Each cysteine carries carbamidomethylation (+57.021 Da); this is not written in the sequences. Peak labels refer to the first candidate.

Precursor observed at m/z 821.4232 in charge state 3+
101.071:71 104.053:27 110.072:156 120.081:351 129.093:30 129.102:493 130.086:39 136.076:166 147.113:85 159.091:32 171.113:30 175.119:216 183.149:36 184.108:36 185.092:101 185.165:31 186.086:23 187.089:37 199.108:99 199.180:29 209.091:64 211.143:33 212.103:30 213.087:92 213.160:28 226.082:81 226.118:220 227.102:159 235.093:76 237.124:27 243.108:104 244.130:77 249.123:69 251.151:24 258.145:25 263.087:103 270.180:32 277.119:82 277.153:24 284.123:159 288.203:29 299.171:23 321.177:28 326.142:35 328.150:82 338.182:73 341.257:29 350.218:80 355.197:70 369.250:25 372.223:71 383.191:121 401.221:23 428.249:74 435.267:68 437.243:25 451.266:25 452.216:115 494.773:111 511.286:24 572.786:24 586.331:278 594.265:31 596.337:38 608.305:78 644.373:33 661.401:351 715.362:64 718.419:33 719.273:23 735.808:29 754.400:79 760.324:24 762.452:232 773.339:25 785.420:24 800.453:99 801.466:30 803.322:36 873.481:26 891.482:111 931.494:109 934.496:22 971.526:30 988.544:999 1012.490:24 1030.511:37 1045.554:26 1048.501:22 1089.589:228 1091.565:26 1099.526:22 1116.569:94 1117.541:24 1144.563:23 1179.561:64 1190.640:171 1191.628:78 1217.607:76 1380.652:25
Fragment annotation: 175.119 is y1 | 338.182 is y2 | 451.266 is y3 | 661.401 is y5 | 762.452 is y6 | 891.482 is y7 | 988.544 is y8 | 494.773 is y8++ | 1089.589 is y9 | 1190.640 is y10 | 244.130 is b2 | 372.223 is b3 | 754.400 is b7 | 1030.511 is b9 | 1144.563 is b10 | 572.786 is b10++ | 644.373 is y5-NH3 | 873.481 is y7-H2O | 437.243 is y7-H2O++ | 971.526 is y8-NH3 | 226.118 is b2-H2O | 227.102 is b2-NH3 | 355.197 is b3-NH3 | 1116.569 is a10 | 171.113 is AV internal | 183.149 is PL-CO internal | 185.092 is PD-CO internal | 199.108 is TP internal | 211.143 is PL internal | 213.087 is PD internal | 243.108 is NQ internal | 249.123 is FE-CO internal | 277.119 is FE internal | 277.153 is LY internal | 284.123 is PDA internal | 328.150 is TPE internal | 383.191 is PDAV internal | 101.071 is Q immonium | 120.081 is F immonium | 136.076 is Y immonium
Candidate: DKKPDAVFENQTTPETPLLYR 99%
PTMs: none
Monoisotopic mass: 2461.2489 Da
Precursor error: -0.5 ppm
Species: Neurospora crassa
Precursor neutral mass: 2461.248 Da
Stretches of unproven order: D1-K2, P4-V7, F8-E9, P17-L18

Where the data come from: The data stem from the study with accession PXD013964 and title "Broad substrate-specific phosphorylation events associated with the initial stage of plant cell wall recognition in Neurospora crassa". This one is from Neurospora crassa. Experimental condition: strain: FGSC 2489; genotype: wild type; medium: Vogel's salts, pre-grown on 2% sucrose; treatment: glucomannodextrins; dose: 2 mM; time: 2 minute. The sample was digested using trypsin. Acquired on Q Exactive.